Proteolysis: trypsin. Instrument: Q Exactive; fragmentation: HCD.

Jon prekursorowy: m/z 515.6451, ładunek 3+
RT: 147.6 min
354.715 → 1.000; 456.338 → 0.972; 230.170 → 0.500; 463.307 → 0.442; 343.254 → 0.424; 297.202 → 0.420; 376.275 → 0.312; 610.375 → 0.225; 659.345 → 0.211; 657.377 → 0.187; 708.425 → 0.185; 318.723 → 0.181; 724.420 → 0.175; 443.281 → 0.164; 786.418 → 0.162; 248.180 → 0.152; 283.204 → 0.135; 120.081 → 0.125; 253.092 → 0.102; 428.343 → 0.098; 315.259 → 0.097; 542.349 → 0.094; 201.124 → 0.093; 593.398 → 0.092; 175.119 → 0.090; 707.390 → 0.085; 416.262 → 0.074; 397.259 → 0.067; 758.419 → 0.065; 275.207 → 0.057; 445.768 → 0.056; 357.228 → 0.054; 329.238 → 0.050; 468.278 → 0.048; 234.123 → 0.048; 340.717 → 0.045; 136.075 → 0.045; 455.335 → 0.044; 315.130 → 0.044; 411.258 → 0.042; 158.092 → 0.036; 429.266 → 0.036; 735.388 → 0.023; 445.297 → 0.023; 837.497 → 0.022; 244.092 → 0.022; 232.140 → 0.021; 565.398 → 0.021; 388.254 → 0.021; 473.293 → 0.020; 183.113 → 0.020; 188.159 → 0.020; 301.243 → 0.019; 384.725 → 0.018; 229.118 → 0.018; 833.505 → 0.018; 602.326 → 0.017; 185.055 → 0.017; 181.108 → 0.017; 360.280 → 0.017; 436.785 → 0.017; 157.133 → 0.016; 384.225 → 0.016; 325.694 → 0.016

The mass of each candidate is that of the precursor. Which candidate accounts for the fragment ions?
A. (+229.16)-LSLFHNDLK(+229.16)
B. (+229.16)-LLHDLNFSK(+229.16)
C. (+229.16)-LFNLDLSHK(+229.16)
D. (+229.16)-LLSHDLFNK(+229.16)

B, (+229.16)-LLHDLNFSK(+229.16). Count of matched b and y ions: 2 for A, 13 for B, 3 for C and 4 for D.

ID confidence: secure, 99%
Fragment matches:
| m/z | ion |
|---|---|
| 376.275 | y1 |
| 463.307 | y2 |
| 610.375 | y3 |
| 724.420 | y4 |
| 837.497 | y5 |
| 343.254 | b1 |
| 456.338 | b2 |
| 593.398 | b3 |
| 297.202 | b3^2 |
| 708.425 | b4 |
| 354.715 | b4^2 |
| 411.258 | b5^2 |
| 468.278 | b6^2 |
| 445.297 | y2-18 |
| 707.390 | y4-17 |
| 315.259 | a1 |
| 428.343 | a2 |
| 565.398 | a3 |
| 201.124 | int. DL-28 |
| 229.118 | int. DL |
| 253.092 | int. HD |
| 120.081 | imm F |
| 230.170 | intact tag |